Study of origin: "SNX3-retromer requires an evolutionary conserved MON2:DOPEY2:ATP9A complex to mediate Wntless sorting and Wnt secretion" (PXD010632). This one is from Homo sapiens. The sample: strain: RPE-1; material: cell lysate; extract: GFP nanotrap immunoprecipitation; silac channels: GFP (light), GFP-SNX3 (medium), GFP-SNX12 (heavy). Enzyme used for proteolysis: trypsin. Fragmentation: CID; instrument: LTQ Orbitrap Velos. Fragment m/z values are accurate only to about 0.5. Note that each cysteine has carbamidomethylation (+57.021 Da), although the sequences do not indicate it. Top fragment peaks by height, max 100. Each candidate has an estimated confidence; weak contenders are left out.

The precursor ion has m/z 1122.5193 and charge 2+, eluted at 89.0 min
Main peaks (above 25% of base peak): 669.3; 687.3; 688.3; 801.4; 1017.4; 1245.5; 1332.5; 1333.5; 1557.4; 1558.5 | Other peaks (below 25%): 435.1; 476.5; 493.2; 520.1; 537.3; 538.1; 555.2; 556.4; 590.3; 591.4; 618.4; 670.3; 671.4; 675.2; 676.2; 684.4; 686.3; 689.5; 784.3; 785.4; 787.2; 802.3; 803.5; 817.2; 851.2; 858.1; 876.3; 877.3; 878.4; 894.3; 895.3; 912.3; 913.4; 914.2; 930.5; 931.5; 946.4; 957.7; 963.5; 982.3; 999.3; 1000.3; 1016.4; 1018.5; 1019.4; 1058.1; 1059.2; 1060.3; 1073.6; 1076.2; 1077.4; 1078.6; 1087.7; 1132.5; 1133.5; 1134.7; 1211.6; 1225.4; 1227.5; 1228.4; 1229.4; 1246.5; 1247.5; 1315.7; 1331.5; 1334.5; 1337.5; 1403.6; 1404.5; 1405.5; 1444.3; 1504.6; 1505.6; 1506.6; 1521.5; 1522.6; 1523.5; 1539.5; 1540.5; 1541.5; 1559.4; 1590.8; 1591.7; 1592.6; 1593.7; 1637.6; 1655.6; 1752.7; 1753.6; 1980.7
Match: SLEYCSTASIDSENPPDLNK[+4.0251]
Reliability: 99%
Modified residues: a SILAC label on K20; Elemental formula: C93H142[2H]4N24O38S; Calculated mass: 2243.0202 Da; Precursor error: +1.7 ppm; Explained intensity: 62%; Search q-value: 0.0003; Source protein: DNA-dependent protein kinase catalytic subunit (PRKDC, P78527); Order not shown by the fragments: S1-Y4, P16-K20
Matched peaks: y5 at 590.3; y5 iso1 at 591.4; y6-H2O at 669.3; y6 at 687.3; y6 iso1 at 688.3; y7-NH3 at 784.3; y7-NH3 iso1 at 785.4; y7 at 801.4; y7 iso1 at 802.3; y16++ at 876.3; b8-H2O at 894.3; b8-H2O iso1 at 895.3; b8 or y8-H2O at 912.3; y8 at 930.5; y8 iso1 at 931.5; b9-NH3 at 982.3; b9 at 999.3; y9 at 1017.4; y9 iso1 at 1018.5; y10 at 1132.5; y11-NH3 at 1228.4; y11-NH3 iso1 at 1229.4; y11 at 1245.5; y11 iso1 at 1246.5; y12 at 1332.5; y12 iso1 at 1333.5; y13 at 1403.6; y14 at 1504.6; y14 iso1 at 1505.6; b14-H2O at 1539.5; b14 at 1557.4; b14 iso1 at 1558.5; y15 at 1591.7; y15 iso1 at 1592.6; b15-NH3 at 1637.6